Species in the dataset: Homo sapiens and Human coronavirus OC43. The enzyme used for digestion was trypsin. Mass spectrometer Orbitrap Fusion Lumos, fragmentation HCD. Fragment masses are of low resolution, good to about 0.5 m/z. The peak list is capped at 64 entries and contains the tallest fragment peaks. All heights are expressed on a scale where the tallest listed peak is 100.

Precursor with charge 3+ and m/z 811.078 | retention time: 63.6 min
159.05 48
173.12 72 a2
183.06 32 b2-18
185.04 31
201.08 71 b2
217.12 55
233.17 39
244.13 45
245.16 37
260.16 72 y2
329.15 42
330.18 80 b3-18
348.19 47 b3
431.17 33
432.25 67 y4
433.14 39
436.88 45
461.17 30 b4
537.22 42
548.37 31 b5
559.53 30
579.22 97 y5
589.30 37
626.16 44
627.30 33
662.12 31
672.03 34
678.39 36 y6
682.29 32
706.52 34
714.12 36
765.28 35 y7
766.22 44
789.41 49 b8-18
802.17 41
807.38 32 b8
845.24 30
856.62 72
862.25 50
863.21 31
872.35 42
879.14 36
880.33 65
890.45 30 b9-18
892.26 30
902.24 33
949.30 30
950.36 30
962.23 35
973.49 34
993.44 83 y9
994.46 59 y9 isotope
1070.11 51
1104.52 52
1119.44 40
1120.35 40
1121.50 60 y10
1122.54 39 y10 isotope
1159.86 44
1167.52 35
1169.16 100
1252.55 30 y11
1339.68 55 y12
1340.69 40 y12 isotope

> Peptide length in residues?
A total of 23 residues.

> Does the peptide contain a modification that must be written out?
No, nothing to report.

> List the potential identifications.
{"VTFLSSATTALSMQNNSVFGDLK": 0.99}

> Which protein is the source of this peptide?
Bromodomain-containing protein 9 (BRD9, Q9H8M2, Homo sapiens), residues 380 to 402.

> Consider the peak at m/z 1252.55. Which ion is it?
m/z 1252.55 represents y11, namely the last 11 residues (MQNNSVFGDLK), charge 1+.

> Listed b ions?
b2, b3, b4, b5 and b8.